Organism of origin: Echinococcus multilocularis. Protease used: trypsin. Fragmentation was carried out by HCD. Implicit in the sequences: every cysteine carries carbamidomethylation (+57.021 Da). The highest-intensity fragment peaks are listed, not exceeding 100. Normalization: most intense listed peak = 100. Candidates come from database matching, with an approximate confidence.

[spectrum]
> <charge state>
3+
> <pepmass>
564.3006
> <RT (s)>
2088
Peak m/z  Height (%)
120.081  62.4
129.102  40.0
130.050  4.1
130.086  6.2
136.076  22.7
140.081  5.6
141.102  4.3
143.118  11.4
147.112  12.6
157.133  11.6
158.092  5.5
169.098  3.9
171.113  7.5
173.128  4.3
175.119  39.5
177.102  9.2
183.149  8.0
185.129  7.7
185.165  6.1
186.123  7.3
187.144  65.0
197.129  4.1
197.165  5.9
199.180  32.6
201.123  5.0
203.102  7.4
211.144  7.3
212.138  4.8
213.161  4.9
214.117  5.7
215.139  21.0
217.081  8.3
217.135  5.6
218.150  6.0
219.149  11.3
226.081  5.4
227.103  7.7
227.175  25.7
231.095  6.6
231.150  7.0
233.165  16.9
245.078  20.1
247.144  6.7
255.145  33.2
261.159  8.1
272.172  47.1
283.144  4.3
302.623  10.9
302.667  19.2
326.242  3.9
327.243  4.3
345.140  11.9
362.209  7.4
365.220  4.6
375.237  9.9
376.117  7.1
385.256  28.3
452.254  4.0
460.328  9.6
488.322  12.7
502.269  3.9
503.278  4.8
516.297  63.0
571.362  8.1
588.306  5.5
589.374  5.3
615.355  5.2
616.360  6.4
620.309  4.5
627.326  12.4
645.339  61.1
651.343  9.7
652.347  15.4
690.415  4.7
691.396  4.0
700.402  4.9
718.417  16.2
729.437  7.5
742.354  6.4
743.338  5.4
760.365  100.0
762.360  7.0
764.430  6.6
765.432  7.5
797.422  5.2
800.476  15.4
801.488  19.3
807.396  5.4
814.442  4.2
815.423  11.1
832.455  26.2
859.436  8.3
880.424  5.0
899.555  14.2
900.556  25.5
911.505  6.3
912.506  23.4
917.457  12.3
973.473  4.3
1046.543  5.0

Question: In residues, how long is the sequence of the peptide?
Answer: Length: 14 residues.

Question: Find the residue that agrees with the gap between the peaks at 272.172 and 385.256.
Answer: Here the gap is 113.084, a match for leucine or isoleucine (L/I) with its residue mass of 113.084.

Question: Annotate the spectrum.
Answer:
760.365 → y6
187.144 → int. IT-CO
516.297 → y4
120.081 → Imm-F
645.339 → y5
272.172 → y2
175.119 → y1
255.145 → y2-NH3
385.256 → y3
832.455 → b7
215.139 → int. IT
245.078 → int. DE
233.165 → int. FI-CO
718.417 → b6
488.322 → b4
627.326 → y5-H2O
345.140 → int. TEN
219.149 → int. VF-CO
815.423 → b7-NH3
375.237 → b3
460.328 → a4
217.081 → int. DE-CO
859.436 → y7
261.159 → int. FI
571.362 → b5-H2O
203.102 → int. TE-CO
362.209 → int. FIT
186.123 → int. NV-CO
211.144 → b2-NH3
376.117 → int. DEM
247.144 → int. VF
231.095 → int. TE
742.354 → y6-H2O
214.117 → int. NV
158.092 → y1-NH3
588.306 → b10 2+
743.338 → y6-NH3
589.374 → b5
1046.543 → b9
700.402 → b6-H2O
690.415 → a6
973.473 → y8
814.442 → b7-H2O
197.129 → int. IT-H2O

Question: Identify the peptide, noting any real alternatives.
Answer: KVFITENVDEMLPR, probability 99%

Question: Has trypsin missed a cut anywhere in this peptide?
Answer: 1 altogether: after K1.

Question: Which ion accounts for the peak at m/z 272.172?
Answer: That peak, m/z 272.172, is y2: the last 2 residues (PR), charge 1+.

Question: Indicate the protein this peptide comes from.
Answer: Endoplasmin (EmuJ_001043900, A0A068YD70), residues 389 to 402.

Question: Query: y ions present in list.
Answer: y1, y2, y3, y4, y5, y6, y7 and y8.